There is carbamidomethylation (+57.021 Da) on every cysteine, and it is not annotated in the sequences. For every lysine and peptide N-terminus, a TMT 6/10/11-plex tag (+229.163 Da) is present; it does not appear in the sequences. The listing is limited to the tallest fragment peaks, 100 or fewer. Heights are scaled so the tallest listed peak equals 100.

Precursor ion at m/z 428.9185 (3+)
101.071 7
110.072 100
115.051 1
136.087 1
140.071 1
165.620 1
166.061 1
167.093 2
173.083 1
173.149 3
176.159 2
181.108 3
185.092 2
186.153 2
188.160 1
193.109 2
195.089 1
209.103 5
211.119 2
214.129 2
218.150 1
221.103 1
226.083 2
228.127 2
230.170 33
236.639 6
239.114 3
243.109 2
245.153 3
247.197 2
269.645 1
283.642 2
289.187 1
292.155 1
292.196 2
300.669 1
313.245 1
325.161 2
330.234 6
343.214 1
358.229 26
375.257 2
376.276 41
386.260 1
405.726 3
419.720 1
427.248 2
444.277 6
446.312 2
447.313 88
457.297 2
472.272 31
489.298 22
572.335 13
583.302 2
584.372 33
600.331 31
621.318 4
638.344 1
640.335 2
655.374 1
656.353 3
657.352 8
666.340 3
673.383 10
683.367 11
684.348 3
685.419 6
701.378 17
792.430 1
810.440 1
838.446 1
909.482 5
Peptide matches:
* QNQTHAK (confidence 0.99)
Modified residues: only the fixed ones | Formula: C49[13C]8H95N15[15N]2O16 | Mass error: -1.2 ppm | Cleavages seen: 6 of 6 | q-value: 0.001 | Neutral mass: 1283.734 Da | Peptide ends: one end was not made by the enzyme | Stretches of unproven order: none
Peaks accounted for:
101.07	Imm-Q
110.07	Imm-H
181.11	internal HA-CO
209.10	internal HA
211.12	internal TH-CO
221.10	internal TH-H2O
230.17	cleaved tag
239.11	internal TH
243.11	internal NQ
330.23	a(1)
343.21	y(4)²⁺
358.23	b(1)
376.28	y(1)
419.72	b(5)²⁺
444.28	a(2)
447.31	y(2)
472.27	b(2)
572.34	a(3)
583.30	b(3)-NH3
584.37	y(3)
600.33	b(3)
673.38	a(4)
683.37	b(4)-H2O
684.35	b(4)-NH3
685.42	y(4)
701.38	b(4)
909.48	b(6)

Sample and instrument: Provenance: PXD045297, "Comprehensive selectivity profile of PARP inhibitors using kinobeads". Organism(s): Homo sapiens. Recorded for this sample: material: lysate mix of HEK293, K-562, HepG2 cells and placenta; method: kinobeads pull-down, TMT labelled. Protease for the digest: trypsin.